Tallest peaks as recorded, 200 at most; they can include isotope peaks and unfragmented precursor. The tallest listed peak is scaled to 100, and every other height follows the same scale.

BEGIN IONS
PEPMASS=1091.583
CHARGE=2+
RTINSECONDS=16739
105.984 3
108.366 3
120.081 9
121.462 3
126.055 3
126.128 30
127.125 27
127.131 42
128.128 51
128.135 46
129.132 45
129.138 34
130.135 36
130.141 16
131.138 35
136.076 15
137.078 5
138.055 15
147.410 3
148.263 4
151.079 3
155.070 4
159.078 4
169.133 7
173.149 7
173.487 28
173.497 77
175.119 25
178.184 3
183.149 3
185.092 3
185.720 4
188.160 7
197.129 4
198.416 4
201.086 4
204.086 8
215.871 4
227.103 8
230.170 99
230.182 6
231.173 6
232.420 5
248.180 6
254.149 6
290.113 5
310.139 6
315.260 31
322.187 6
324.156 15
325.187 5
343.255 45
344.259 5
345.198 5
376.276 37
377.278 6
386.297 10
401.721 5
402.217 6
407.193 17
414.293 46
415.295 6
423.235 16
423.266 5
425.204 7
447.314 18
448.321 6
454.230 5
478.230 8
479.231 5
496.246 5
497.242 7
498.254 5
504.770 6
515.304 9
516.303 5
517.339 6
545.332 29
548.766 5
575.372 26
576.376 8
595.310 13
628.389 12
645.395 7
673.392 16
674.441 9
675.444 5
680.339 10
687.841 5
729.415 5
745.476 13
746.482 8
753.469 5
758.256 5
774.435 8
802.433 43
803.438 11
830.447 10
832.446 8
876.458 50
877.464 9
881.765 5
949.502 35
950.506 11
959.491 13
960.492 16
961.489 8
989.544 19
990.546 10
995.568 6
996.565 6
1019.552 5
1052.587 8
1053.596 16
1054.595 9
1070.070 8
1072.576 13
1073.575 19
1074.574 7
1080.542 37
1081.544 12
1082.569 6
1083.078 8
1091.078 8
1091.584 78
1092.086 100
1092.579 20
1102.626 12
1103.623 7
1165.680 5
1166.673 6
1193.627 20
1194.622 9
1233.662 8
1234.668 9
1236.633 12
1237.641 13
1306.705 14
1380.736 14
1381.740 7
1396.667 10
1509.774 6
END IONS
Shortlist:
1. [+229.1629]-LAMQEFMILPVGAETFR: 99%
Formula: C97[13C]4H161N22[15N]O26S2 | Theoretical neutral mass: 2181.1529 Da | Intensity explained: 63% | From protein: phosphopyruvate hydratase (ENO1, A0A0B8RSY9) | Position in protein: 163-179 | Stretches of unproven order: P10-V11, G12-E14
Explained peaks: 120.081: imm F, 126.128: reporter, 127.125: reporter, 127.131: reporter, 128.128: reporter, 128.135: reporter, 129.132: reporter, 129.138: reporter, 130.135: reporter, 130.141: reporter, 131.138: reporter, 175.119: y1, 230.170: cleaved tag, 231.173: cleaved tag isotope, 254.149: int PVG, 315.260: a1, 322.187: y2, 325.187: int PVGA, 343.255: b1, 344.259: b1 isotope, 386.297: a2, 414.293: b2, 415.295: b2 isotope, 423.235: y3, 454.230: int PVGAE, 517.339: a3, 545.332: b3, 645.395: a4, 673.392: b4, 680.339: y6, 774.435: a5, 802.433: b5, 803.438: b5 isotope, 876.458: y8, 877.464: y8 isotope, 949.502: b6, 950.506: b6 isotope, 989.544: y9, 990.546: y9 isotope, 1080.542: b7, 1081.544: b7 isotope, 1082.569: parent-H2O^2+, 1083.078: parent-NH3^2+, 1091.584: parent^2+, 1092.086: parent^2+ isotope, 1092.579: parent^2+ 2nd isotope, 1102.626: y10, 1103.623: y10 isotope, 1193.627: b8, 1194.622: b8 isotope, 1233.662: y11, 1234.668: y11 isotope, 1306.705: b9, 1380.736: y12, 1381.740: y12 isotope, 1509.774: y13

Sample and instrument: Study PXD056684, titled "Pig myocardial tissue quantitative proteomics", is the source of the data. This sample is of Sus scrofa domesticus origin. Conditions of this sample: strain: Large White; material: myocardial tissue. Protease: trypsin. The spectra come from Orbitrap Fusion, and fragmentation was by HCD.